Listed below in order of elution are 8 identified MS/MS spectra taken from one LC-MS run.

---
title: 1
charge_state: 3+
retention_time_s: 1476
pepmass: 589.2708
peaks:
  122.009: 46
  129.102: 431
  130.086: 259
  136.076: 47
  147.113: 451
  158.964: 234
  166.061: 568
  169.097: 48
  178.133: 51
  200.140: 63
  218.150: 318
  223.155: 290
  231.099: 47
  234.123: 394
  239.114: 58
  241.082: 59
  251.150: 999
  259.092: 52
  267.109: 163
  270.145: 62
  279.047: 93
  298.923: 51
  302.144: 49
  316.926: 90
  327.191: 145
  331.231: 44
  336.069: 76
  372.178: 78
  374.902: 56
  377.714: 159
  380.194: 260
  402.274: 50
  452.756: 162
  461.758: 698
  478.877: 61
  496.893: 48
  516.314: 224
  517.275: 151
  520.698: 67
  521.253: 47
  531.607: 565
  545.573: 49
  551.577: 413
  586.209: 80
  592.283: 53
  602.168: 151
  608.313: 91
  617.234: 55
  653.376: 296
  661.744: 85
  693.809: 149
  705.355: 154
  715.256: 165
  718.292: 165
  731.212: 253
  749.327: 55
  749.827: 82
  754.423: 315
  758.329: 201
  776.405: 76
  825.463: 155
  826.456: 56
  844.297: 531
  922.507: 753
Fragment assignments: y(1)-H2O+ 129.102, y(1)-NH3+ 130.086, y(1)+ 147.113, int(PA) 169.097, y(2)-H2O+ 200.140, y(2)+ 218.150, a(2)+ 223.155, int(EE-CO) 231.099, int(TH) 239.114, int(EE-H2O) 241.082, b(2)+ 251.150, int(EE) 259.092, int(HE) 267.109, int(PAT) 270.145, int(C[+45.9877]E) 279.047, y(6)++ 327.191, y(3)+ 331.231, int(EGC[+45.9877]) 336.069, y(7)++ 377.714, b(3)+ 380.194, y(4)+ 402.274, y(9)-H2O++ 452.756, y(9)++ 461.758, y(5)+ 516.314, y(10)-H2O++ 517.275, y(15)+++ 551.577, b(5)+ 586.209, int(PATHNA) 592.283, y(6)+ 653.376, y(13)++ 693.809, b(6)+ 715.256, b(13)++ 718.292, y(14)-H2O++ 749.327, y(14)-NH3++ 749.827, y(7)+ 754.423, y(14)++ 758.329, y(8)+ 825.463, b(7)+ 844.297, y(9)+ 922.507
Proposed peptides:
  IHEGC[+45.9877]EEPATHNALAK, good, 90%
From protein: Clathrin heavy chain 1 (CLTC, Q00610)

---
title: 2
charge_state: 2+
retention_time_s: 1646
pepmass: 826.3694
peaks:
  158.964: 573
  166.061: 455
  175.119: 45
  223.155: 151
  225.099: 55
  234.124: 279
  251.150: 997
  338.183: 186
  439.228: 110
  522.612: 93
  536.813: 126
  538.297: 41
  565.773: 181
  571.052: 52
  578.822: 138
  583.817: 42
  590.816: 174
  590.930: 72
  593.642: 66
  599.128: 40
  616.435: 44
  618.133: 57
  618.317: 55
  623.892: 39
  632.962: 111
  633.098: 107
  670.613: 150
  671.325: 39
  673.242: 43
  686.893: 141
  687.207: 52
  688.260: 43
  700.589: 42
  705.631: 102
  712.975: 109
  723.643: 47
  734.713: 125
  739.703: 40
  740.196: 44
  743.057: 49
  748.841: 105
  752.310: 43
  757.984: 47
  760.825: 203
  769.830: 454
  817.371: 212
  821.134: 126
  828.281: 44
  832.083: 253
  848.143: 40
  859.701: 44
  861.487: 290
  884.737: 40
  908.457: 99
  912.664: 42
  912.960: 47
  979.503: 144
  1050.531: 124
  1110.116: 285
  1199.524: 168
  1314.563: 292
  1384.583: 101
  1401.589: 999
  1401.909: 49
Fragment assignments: y(1)+ 175.119, a(2)+ 223.155, int(HS) 225.099, b(2)+ 251.150, b(3)+ 338.183, y(3)+ 439.228, y(4)+ 538.297, b(6)+ 673.242, y(13)-H2O++ 760.825, y(13)++ 769.830, p-H2O++ 817.371, y(7)+ 908.457, y(8)+ 979.503, y(9)+ 1050.531, y(10)+ 1199.524, b(12)+ 1314.563, y(12)+ 1401.589
Proposed peptides:
  IHSDC[+45.9877]AANQQVTYR, good, 90%
From protein: Desmoglein-1 (DSG1, Q02413)

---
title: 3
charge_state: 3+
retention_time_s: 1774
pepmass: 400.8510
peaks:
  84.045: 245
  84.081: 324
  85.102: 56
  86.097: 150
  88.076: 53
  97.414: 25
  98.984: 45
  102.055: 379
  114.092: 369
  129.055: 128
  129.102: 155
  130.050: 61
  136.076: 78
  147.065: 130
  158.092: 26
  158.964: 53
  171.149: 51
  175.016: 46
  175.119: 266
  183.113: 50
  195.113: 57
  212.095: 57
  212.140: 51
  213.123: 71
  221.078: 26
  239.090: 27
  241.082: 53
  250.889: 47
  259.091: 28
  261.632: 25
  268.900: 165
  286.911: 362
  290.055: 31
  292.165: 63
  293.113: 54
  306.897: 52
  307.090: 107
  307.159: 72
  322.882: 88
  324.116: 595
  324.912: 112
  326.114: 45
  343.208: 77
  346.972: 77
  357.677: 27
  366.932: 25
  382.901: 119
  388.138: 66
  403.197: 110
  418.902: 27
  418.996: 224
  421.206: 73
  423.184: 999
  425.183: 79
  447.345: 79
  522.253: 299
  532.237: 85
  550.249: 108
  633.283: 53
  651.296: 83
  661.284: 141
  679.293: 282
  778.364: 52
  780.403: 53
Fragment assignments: imm(E-H2O) 84.045, imm(K-NH3) 84.081, imm(E) 102.055, imm(Y) 136.076, y(1)-NH3+ 158.092, y(1)+ 175.119, y(3)++ 212.095, int(EE-H2O) 241.082, int(EE) 259.091, y(4)++ 261.632, b(2)+ 292.165, int(YE) 293.113, y(2)-NH3+ 307.090, y(2)+ 324.116, int(EEE) 388.138, b(3)-H2O+ 403.197, b(3)+ 421.206, y(3)+ 423.184, y(4)+ 522.253, b(4)-H2O+ 532.237, b(4)+ 550.249, y(5)-H2O+ 633.283, y(5)+ 651.296, b(5)-H2O+ 661.284, b(5)+ 679.293, b(6)+ 778.364
Proposed peptides:
  KYEEEVVC[+45.9877]R, good, 90%
From protein: Keratin, type II cuticular Hb4 (KRT84, Q9NSB2)

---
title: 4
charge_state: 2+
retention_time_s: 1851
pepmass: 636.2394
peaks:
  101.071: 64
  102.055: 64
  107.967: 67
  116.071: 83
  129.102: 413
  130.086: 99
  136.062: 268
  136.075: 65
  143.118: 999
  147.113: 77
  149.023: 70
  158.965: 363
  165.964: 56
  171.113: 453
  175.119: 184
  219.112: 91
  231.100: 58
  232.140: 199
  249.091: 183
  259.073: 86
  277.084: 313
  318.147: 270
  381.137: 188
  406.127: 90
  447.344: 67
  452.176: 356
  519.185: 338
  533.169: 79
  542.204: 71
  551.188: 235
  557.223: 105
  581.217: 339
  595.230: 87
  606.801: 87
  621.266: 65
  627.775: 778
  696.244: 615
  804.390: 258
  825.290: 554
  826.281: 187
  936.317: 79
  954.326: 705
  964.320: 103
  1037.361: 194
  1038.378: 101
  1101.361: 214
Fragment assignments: imm(E) 102.055, a(2)+ 143.118, b(2)+ 171.113, y(1)+ 175.119, y(2)+ 232.140, int(M[+15.9949]E-CO) 249.091, int(M[+15.9949]E-H2O) 259.073, int(M[+15.9949]E) 277.084, b(3)+ 318.147, y(3)+ 381.137, int(M[+15.9949]EE) 406.127, y(4)+ 452.176, y(9)-CH4SO++ 519.185, y(9)++ 551.188, y(5)+ 581.217, y(6)+ 696.244, y(7)+ 825.290, y(8)-H2O+ 936.317, y(8)+ 954.326, y(9)-CH4SO+ 1037.361, y(9)+ 1101.361
Proposed peptides:
  GIM[+15.9949]EEDEAC[+45.9877]GR, good, 90%
From protein: Junction plakoglobin (JUP, P14923)

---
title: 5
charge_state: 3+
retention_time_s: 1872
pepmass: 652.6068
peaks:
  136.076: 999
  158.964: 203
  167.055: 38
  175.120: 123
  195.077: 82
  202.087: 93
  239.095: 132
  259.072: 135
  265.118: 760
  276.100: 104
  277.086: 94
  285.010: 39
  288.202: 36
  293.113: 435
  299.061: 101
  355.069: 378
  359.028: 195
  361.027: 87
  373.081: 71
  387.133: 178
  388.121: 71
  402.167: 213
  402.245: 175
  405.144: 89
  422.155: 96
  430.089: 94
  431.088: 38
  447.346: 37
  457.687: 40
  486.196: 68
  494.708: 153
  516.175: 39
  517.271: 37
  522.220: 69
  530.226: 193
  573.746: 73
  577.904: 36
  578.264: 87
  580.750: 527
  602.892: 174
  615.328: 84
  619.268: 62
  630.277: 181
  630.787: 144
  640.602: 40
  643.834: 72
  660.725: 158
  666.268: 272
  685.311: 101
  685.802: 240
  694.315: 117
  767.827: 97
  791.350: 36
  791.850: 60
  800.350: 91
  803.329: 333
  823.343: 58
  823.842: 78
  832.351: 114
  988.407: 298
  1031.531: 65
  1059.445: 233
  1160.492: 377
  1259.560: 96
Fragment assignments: imm(Y) 136.076, y(1)+ 175.120, a(2)+ 265.118, int(M[+15.9949]Q) 276.100, int(EM[+15.9949]) 277.086, y(2)+ 288.202, b(2)+ 293.113, int(EM[+15.9949]Q-H2O) 387.133, y(6)++ 402.167, y(3)+ 402.245, int(EM[+15.9949]Q) 405.144, b(3)+ 422.155, y(7)-NH3++ 457.687, y(8)-NH3++ 486.196, y(8)++ 494.708, y(4)+ 517.271, y(9)++ 530.226, y(10)++ 580.750, y(11)++ 630.277, y(5)+ 666.268, y(12)-H2O++ 685.311, y(12)-NH3++ 685.802, y(12)++ 694.315, y(13)++ 767.827, y(14)-CH4SO++ 800.350, y(6)+ 803.329, y(14)-H2O++ 823.343, y(14)-NH3++ 823.842, y(14)++ 832.351, y(8)+ 988.407, y(9)+ 1059.445, y(10)+ 1160.492, y(11)+ 1259.560
Proposed peptides:
  YEEM[+15.9949]QVTAGQHC[+45.9877]DNLR, good, 90%
From protein: Keratin, type II cuticular Hb4 (KRT84, Q9NSB2)

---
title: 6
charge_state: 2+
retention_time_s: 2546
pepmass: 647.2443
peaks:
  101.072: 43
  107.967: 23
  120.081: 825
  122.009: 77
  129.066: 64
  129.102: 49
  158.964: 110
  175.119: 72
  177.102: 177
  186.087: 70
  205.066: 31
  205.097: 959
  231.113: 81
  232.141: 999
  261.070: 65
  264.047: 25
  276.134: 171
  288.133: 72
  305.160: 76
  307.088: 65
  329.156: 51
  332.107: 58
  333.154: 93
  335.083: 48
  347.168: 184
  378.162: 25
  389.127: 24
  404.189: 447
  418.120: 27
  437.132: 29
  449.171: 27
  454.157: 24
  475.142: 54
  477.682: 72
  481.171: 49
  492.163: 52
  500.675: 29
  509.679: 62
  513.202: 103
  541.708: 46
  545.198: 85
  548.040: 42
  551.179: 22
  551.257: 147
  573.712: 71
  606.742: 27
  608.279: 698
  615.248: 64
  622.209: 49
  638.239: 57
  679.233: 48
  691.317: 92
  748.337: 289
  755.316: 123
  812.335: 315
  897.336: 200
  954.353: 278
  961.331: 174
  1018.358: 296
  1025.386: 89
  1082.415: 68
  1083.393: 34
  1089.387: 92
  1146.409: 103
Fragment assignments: int(GA-CO) 101.072, imm(F) 120.081, int(GA) 129.066, y(1)+ 175.119, a(2)+ 177.102, int(GAG) 186.087, int(GM[+15.9949]) 205.066, b(2)+ 205.097, y(2)+ 232.141, int(GC[+45.9877]G) 264.047, b(3)+ 276.134, a(4)+ 305.160, y(3)-H2O+ 329.156, b(4)+ 333.154, int(GAGC[+45.9877]) 335.083, y(3)+ 347.168, y(7)++ 378.162, y(4)+ 404.189, y(9)-CH4SO++ 449.171, y(10)-CH4SO++ 477.682, y(9)++ 481.171, y(10)-H2O++ 500.675, y(10)++ 509.679, y(11)-CH4SO++ 513.202, y(12)-CH4SO++ 541.708, y(11)++ 545.198, y(5)+ 551.257, y(12)++ 573.712, y(6)+ 608.279, p-CH4SO++ 615.248, b(7)-CH4SO+ 622.209, p-H2O++ 638.239, b(8)-CH4SO+ 679.233, y(7)-CH4SO+ 691.317, y(8)-CH4SO+ 748.337, y(7)+ 755.316, y(8)+ 812.335, y(9)-CH4SO+ 897.336, y(10)-CH4SO+ 954.353, y(9)+ 961.331, y(10)+ 1018.358, y(11)-CH4SO+ 1025.386, y(12)-CH4SO+ 1082.415, y(11)+ 1089.387, y(12)+ 1146.409
Proposed peptides:
  FGAGC[+45.9877]GM[+15.9949]GFGDGR, good, 90%
From protein: Keratin, type II cuticular Hb4 (KRT84, Q9NSB2)

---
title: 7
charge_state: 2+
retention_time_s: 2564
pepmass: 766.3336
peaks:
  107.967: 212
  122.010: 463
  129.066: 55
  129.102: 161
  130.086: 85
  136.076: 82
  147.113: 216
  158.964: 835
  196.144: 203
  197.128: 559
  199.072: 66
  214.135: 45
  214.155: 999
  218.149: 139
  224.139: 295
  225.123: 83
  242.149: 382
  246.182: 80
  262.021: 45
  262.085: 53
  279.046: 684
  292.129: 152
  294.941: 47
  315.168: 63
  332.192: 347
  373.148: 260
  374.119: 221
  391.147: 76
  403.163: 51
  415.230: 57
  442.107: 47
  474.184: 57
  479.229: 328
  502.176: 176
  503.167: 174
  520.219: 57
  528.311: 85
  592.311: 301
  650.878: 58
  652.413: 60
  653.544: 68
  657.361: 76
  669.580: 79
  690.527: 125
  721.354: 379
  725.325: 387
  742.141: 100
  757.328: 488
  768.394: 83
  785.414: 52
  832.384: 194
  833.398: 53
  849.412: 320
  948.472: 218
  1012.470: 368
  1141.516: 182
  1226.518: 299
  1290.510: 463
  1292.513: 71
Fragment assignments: y(1)-H2O+ 129.102, y(1)-NH3+ 130.086, imm(Y) 136.076, y(1)+ 147.113, a(2)+ 214.155, y(2)+ 218.149, b(2)-H2O+ 224.139, b(2)-NH3+ 225.123, b(2)+ 242.149, int(M[+15.9949]N) 262.085, int(C[+45.9877]E) 279.046, int(YQ) 292.129, y(3)-NH3+ 315.168, y(3)+ 332.192, b(3)-NH3+ 374.119, b(3)+ 391.147, y(4)-CH4SO+ 415.230, int(C[+45.9877]EY) 442.107, y(4)+ 479.229, b(4)-H2O+ 502.176, b(4)-NH3+ 503.167, y(5)-CH4SO+ 528.311, y(5)+ 592.311, y(6)+ 721.354, p-H2O++ 757.328, y(7)-CH4SO+ 785.414, y(7)-NH3+ 832.384, y(7)+ 849.412, y(8)-CH4SO+ 948.472, y(8)+ 1012.470, y(9)+ 1141.516, y(10)-CH4SO+ 1226.518, y(10)+ 1290.510
Proposed peptides:
  QLC[+45.9877]EYQELM[+15.9949]NAK, good, 90%
From protein: Keratin, type II cuticular Hb4 (KRT84, Q9NSB2)

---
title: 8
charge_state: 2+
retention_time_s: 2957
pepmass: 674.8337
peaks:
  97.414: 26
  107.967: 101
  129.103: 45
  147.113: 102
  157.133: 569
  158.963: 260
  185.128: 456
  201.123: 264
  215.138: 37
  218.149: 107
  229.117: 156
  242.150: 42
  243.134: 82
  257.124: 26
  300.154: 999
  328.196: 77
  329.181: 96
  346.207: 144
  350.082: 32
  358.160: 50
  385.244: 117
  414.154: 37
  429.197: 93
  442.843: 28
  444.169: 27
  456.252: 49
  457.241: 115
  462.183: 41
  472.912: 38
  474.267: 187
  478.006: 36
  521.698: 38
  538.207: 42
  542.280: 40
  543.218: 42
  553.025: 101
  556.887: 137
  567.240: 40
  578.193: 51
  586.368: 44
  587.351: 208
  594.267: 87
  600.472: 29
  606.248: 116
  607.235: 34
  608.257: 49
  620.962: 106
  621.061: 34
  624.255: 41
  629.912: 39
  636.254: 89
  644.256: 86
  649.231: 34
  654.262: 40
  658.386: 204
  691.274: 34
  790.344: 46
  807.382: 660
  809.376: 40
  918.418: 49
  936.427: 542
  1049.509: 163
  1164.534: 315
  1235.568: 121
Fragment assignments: y(1)-H2O+ 129.103, y(1)+ 147.113, a(2)+ 157.133, b(2)+ 185.128, y(2)-NH3+ 201.123, int(LE-CO) 215.138, y(2)+ 218.149, int(DL) 229.117, int(LQ) 242.150, int(LE) 243.134, int(QQ) 257.124, b(3)+ 300.154, y(3)-H2O+ 328.196, y(3)-NH3+ 329.181, y(3)+ 346.207, int(EC[+45.9877]A) 350.082, int(DLE) 358.160, int(ADLE) 429.197, y(4)-H2O+ 456.252, y(4)-NH3+ 457.241, int(C[+45.9877]ALQ) 462.183, y(4)+ 474.267, b(5)+ 542.280, y(5)+ 587.351, y(6)+ 658.386, b(6)+ 691.274, y(7)+ 807.382, y(8)-H2O+ 918.418, y(8)+ 936.427, y(9)+ 1049.509, y(10)+ 1164.534, y(11)+ 1235.568
Proposed peptides:
  LADLEC[+45.9877]ALQQAK, good, 90%
From protein: Keratin, type II cuticular Hb4 (KRT84, Q9NSB2)

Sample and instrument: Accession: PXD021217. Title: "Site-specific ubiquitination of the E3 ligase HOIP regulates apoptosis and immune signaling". Sampled organism(s): Homo sapiens. Experimental condition: strain: HEK293T; material: cells; extract: GST-linear TUBE pulldown, in-gel tryptic digest. The proteins were cleaved with trypsin. The measurements used Q Exactive as the mass spectrometer and HCD for fragmentation.